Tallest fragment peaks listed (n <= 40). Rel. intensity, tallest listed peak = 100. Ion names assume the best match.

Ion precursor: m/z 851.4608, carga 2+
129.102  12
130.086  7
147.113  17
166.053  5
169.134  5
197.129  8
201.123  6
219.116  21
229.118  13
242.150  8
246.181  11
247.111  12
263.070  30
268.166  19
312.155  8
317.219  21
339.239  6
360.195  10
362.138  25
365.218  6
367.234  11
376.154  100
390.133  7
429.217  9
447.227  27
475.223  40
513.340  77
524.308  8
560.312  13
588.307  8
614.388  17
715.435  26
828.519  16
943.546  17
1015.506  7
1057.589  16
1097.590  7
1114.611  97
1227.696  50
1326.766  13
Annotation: 147.113 y1 +K, 246.181 y2 +V, 317.219 y3 +A, 513.340 y5 +PV, 614.388 y6 +T, 715.435 y7 +T, 828.519 y8 +I, 943.546 y9 +D, 1057.589 y10 +N, 1114.611 y11 +G, 1227.696 y12 +L, 1326.766 y13 +V, 229.118 b2 +LD, 376.154 b3 +M[Oxidation], 475.223 b4 +V, 588.307 b5 +L, 129.102 y1-H2O, 130.086 y1-NH3, 1097.590 y11-NH3, 312.155 b3-CH4SO, 524.308 b5-CH4SO, 201.123 a2, 447.227 a4, 560.312 a5, 169.134 internal PV-CO, 197.129 internal PV, 219.116 internal M[Oxidation]V-CO, 247.111 internal M[Oxidation]V, 263.070 internal DM[Oxidation], 268.166 internal PVA, 360.195 internal M[Oxidation]VL, 362.138 internal DM[Oxidation]V, 367.234 internal PVAV
Candidate sequences: {"LDM[Oxidation]VLGNDITTPVAVK": 0.99}
Mods: oxidation on M3 | Calculated monoisotopic mass: 1700.9019 Da | Error: +3.0 ppm | Cleavages seen: 13 of 15 | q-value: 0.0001 | From protein: 3-isopropylmalate dehydratase large subunit (leuC, A3DHI4) | Precursor neutral mass: 1700.907 Da

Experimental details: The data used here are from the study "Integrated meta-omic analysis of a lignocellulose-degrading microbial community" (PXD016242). The sample: organism: SEM1b microbial consortium (Ruminiclostridium thermocellum, Coprothermobacter proteolyticus, Methanothermobacter thermautotrophicus and others); material: cells from culture; medium: spruce cellulose medium; time: 23 h. Peptides were produced with trypsin as the protease. Recorded with HCD fragmentation (instrument: Q Exactive).